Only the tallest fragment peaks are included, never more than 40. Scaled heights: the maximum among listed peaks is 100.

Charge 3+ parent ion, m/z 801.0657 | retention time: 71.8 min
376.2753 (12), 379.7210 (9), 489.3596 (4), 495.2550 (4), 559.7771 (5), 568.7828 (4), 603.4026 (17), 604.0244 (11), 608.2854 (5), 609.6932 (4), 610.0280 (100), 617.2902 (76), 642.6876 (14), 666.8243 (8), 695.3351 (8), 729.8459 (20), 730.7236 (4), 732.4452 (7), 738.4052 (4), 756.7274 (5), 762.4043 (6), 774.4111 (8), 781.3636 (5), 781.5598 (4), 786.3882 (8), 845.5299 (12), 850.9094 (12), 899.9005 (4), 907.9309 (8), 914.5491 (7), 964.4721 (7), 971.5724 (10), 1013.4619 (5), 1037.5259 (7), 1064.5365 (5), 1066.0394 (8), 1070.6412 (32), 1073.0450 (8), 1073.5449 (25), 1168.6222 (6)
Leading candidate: [Acetyl]-AC[Carbamidomethyl]SDK[TMT6plex]REDVGS[Phospho]LENIK[TMT6plex] (confident, 99%)
Precursor mass error: -0.4 ppm
Matched intensity: 55%
Protein match: Uncharacterized protein (PF3D7_1104300, Q8IIV9)
Residues: 2-17
Precursor neutral mass: 2400.175 Da
Order not fixed by the main ion series: A1-R6
Annotated peaks: 376.28 y1; 489.36 y2; 495.26 b6 2+; 559.78 b7 2+; 603.40 y3; 608.29 b8-H2O 2+; 617.29 b8 2+; 666.82 b9 2+; 695.34 b10 2+; 729.85 b11-H3PO4 2+; 732.45 y4; 786.39 b12-H3PO4 2+; 845.53 y5; 850.91 b13-H3PO4 2+; 899.90 b13 2+; 907.93 b14-H3PO4 2+; 914.55 y6-H3PO4; 964.47 b15-H3PO4 2+; 971.57 y7-H3PO4; 1013.46 b15 2+; 1070.64 y8-H3PO4; 1168.62 y8

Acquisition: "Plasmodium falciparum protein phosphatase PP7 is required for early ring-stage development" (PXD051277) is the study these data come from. Organism(s): Plasmodium falciparum 3D7. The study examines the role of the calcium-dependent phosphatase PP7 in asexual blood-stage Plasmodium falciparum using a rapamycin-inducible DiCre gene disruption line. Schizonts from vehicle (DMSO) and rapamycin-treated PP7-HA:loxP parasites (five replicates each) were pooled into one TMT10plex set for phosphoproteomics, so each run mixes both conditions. Conditions of this sample: strain: 3D7 DiCre PP7-HA:loxP; material: schizonts (saponin-lysed parasite pellet); medium: RPMI 1640 with Albumax II in human erythrocytes; extract: SMOAC phosphopeptide enrichment, basic reversed-phase fractionation; tmt channels: vehicle (DMSO) vs rapamycin-induced PP7 disruption, 5 each; fraction: fraction 4. For digestion, trypsin was used. Spectra were acquired by CID fragmentation; the instrument was Orbitrap Eclipse.